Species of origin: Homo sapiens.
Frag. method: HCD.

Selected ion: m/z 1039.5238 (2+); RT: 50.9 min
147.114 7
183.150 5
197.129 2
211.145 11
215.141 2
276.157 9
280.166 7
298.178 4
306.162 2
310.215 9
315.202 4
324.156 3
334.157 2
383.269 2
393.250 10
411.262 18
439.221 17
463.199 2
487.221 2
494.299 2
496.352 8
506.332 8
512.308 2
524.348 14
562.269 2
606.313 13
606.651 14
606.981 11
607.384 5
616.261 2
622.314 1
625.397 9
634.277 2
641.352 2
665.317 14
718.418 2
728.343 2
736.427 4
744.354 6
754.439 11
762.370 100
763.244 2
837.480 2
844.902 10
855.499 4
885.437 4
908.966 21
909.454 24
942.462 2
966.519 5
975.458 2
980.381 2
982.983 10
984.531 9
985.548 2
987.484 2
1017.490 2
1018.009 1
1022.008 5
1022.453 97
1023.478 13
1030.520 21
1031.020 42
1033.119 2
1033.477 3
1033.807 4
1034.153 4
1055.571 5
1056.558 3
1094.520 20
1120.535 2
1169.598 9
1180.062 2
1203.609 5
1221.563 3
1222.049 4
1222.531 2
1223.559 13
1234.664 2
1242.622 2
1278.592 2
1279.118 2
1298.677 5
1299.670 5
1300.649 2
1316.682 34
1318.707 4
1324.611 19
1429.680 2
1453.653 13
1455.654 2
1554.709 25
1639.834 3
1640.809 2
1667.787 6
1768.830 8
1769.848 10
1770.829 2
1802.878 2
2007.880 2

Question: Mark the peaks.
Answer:
147.114  y1
276.157  y2
439.221  y3
665.317  y5
762.370  y6
1023.478  y8
1094.520  y9
1223.559  y10
1324.611  y11
1453.653  y12
1554.709  y13
1667.787  y14
1768.830  y15
982.983  y17++
211.145  b2
310.215  b3
411.262  b4
524.348  b5
625.397  b6
754.439  b7
984.531  b9
1055.571  b10
1316.682  b12
1639.834  b15
1802.878  b16
744.354  y6-H2O
393.250  b4-H2O
506.332  b5-H2O
607.384  b6-H2O
736.427  b7-H2O
837.480  b8-H2O
966.519  b9-H2O
1298.677  b12-H2O
183.150  a2
383.269  a4
496.352  a5
1030.520  prec-H2O++
1031.020  prec-NH3++
197.129  internal PV
215.141  internal TL
280.166  internal PVT-H2O
298.178  internal PVT
324.156  internal PPE
487.221  internal PPEY
512.308  internal PVTLT
616.261  internal PPEYE
641.352  internal PVTLTE
1299.670  b12-H2O isotope

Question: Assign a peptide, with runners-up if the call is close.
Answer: {"LPVTLTETEANFPPEYEK": 0.99}